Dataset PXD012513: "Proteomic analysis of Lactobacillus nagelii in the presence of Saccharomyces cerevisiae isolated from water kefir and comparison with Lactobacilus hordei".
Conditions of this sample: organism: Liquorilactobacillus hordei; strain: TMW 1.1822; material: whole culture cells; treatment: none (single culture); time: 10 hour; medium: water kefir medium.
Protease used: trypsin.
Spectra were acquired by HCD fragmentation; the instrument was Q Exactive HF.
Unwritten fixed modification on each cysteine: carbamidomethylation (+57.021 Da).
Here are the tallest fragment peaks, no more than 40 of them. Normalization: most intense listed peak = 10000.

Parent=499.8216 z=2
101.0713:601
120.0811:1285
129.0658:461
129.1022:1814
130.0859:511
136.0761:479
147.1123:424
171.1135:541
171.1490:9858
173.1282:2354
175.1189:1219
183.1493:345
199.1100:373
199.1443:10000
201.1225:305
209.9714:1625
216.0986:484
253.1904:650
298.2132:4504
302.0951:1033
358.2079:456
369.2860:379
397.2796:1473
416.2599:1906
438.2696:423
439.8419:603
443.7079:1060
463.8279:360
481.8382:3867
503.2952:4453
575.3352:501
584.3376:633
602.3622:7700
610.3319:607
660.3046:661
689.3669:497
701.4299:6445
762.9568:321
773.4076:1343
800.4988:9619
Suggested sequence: VVVVVSAIGR (99%)
Formula: C45H83N13O12 | Precursor mass error: +0.2 ppm | Intensity explained: 71% | Bond coverage: 6 of 9 | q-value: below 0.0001
Fragment assignments:
m/z 175.12: y1
m/z 416.26: y4
m/z 503.30: y5
m/z 602.36: y6
m/z 701.43: y7
m/z 800.50: y8
m/z 199.14: b2
m/z 298.21: b3
m/z 397.28: b4
m/z 171.15: a2
m/z 369.29: a4
m/z 171.11: internal-IG